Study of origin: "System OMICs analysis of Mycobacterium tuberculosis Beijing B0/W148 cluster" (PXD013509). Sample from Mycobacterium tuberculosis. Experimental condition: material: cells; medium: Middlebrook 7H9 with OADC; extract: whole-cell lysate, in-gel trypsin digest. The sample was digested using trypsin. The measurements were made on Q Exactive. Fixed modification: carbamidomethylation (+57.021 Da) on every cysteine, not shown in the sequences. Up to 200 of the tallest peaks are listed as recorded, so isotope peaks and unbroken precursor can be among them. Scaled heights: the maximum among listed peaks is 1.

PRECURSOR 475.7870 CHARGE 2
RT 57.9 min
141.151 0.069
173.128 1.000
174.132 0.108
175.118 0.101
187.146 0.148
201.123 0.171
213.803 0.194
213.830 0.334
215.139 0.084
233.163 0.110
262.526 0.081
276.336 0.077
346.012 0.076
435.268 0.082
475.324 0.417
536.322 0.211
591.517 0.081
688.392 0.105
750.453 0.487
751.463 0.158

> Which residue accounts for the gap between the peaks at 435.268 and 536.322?
Observed difference: 101.054. Matching residue: threonine (T). Residue mass: 101.048.

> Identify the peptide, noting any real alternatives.
SITLTFIR
Confidence: firm, 99%
Lower-ranked matches: none found

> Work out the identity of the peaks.
175.118,y1+
435.268,y3+
536.322,y4+
750.453,y6+
201.123,b2+
173.128,a2+
215.139,internal IT
174.132,a2+ 13C
751.463,y6+ 13C

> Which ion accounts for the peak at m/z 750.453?
Ion y6+ is the peak at m/z 750.453: the last 6 residues (TLTFIR), charge 1+.